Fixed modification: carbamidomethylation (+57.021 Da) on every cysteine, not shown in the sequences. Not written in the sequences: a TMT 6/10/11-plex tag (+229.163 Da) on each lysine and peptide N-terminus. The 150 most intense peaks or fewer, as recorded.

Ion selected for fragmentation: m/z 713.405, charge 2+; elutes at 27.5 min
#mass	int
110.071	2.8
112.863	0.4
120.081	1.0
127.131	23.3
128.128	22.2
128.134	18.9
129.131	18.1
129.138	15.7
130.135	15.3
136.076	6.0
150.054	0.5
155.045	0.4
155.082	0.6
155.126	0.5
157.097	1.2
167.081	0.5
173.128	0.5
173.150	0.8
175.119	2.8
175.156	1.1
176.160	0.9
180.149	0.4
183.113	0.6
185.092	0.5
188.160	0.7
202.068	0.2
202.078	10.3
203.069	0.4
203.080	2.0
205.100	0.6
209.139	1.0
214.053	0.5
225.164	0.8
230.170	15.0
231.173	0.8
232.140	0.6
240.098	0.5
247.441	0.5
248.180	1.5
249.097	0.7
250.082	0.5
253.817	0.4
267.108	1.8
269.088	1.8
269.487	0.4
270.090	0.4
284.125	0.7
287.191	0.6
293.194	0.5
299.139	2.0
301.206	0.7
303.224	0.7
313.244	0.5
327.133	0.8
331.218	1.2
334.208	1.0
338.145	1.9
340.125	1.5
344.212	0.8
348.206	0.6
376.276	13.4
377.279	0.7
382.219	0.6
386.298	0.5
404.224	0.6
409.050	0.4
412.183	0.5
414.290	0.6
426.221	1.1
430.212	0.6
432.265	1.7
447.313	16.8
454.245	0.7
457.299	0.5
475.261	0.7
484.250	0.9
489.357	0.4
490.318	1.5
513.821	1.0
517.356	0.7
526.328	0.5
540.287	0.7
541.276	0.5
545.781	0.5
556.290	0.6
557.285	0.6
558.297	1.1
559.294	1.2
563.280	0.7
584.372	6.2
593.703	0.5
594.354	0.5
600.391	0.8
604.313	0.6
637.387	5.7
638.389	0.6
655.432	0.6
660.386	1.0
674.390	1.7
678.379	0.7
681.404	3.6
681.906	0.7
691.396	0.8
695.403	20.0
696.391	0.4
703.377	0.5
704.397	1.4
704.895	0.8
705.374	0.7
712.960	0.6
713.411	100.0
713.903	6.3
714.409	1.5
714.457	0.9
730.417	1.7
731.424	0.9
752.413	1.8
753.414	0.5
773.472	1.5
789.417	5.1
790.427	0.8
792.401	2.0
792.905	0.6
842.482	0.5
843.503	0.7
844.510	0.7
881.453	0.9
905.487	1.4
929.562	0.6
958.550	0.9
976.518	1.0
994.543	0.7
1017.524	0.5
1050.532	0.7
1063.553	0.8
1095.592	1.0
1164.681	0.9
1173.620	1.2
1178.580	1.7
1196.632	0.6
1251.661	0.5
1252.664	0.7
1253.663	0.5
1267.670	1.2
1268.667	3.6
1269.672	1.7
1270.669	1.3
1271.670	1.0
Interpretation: TTIEN[+0.9840]FNK - 0.99
Formula: C58[13C]8H106N12[15N]2O20
Calculated monoisotopic mass: 1424.7917 Da
Matched intensity: 39%
Bond coverage: 7 of 7
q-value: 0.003
Neutral mass: 1424.795 Da
Stretches of unproven order: none
Ions assigned:
  120.081 Imm-F
  127.131 tag reporter
  128.128 tag reporter
  128.134 tag reporter
  129.131 tag reporter
  129.138 tag reporter
  130.135 tag reporter
  230.170 whole tag
  231.173 whole tag M+1
  303.224 a1
  331.218 b1
  376.276 y1
  377.279 y1 M+1
  432.265 b2
  490.318 y2
  517.356 a3
  637.387 y3
  638.389 y3 M+1
  674.390 b4
  704.397 p-H2O(2+)
  704.895 p-H2O(2+) M+1
  752.413 y4
  753.414 y4 M+1
  789.417 b5
  790.427 b5 M+1
  881.453 y5
  994.543 y6
  1050.532 b7
  1095.592 y7

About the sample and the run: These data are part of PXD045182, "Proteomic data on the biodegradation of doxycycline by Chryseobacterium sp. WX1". The sample derives from Chryseobacterium sp. P567. Sample conditions: strain: WX1; material: cells; time: 24 h; medium: doxycycline degradation medium. Cleaved with trypsin. Instrument: Orbitrap Exploris 480, HCD.